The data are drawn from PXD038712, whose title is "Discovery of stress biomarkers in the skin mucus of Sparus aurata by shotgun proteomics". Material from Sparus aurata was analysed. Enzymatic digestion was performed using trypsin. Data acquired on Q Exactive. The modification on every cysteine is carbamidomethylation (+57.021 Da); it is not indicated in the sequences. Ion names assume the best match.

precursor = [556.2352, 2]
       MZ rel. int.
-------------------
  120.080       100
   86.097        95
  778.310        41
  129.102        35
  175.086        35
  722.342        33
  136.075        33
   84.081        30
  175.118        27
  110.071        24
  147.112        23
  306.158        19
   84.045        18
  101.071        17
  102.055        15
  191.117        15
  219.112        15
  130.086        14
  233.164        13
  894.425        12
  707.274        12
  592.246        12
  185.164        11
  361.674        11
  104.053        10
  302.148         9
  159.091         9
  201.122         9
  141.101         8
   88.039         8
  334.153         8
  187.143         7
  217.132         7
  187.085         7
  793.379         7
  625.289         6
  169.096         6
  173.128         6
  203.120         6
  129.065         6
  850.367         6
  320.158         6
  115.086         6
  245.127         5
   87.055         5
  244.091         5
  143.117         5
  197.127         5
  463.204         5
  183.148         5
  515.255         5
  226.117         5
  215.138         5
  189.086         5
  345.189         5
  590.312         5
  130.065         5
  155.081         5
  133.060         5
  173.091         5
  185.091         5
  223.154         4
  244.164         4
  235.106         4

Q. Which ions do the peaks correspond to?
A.
  175.12 y_1 +R
  463.20 y_4 +ACG
  592.25 y_5 +E
  707.27 y_6 +D
  778.31 y_7 +A
  334.15 b_2 +FW
  306.16 a_2
  84.05 immonium E-H2O
  88.04 immonium D
  102.06 immonium E
  120.08 immonium F
  159.09 immonium W

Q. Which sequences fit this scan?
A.
#1 FWADEACGR (confidence 99%)

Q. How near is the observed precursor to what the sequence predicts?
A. Referenced to the computed m/z of 556.2349, the error is +0.5 ppm.

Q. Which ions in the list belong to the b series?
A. b2.

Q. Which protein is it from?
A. Fc gamma binding protein (FCGBP, A0A671TVG4), residues 1956 to 1964.